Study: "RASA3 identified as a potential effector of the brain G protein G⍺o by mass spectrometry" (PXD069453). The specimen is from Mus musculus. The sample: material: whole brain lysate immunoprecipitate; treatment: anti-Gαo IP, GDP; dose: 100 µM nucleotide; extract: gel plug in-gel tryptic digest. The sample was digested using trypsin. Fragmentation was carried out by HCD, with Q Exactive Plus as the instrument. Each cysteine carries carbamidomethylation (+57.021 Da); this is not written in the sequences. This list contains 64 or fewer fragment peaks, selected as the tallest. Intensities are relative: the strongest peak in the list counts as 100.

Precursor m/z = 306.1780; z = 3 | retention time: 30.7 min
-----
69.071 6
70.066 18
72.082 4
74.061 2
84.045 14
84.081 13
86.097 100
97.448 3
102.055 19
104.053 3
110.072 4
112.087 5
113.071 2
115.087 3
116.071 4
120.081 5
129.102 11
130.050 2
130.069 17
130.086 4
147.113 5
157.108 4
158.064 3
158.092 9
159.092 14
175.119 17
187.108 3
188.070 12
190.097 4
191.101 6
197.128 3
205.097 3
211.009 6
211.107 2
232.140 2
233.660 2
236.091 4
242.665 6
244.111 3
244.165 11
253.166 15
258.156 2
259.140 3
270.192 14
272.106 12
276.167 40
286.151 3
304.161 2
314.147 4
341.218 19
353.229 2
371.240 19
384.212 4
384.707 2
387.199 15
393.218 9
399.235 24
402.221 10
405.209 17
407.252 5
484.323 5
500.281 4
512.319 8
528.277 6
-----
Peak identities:
ion	m/z
imm T	74.061
imm E-H2O	84.045
imm L/I	86.097
imm E	102.055
imm R-NH3	112.087
y1-H2O	157.108
y1-NH3	158.092
y1	175.119
b2-NH3	253.166
y2-H2O	258.156
y2-NH3	259.140
b2	270.192
y2	276.167
RE internal	286.151
a3	371.240
y3-H2O	387.199
y6-H2O 2+	393.218
b3	399.235
y6 2+	402.221
y3	405.209
a4	484.323
y4-H2O	500.281
b4	512.319
RELE internal	528.277
Shortlist:
#1 IRELETR (near certain)
Formula: C38H69N13O13
Error: -1.8 ppm
Explained intensity: 61%
Bond coverage: 6 of 6
Observed mass: 915.512 Da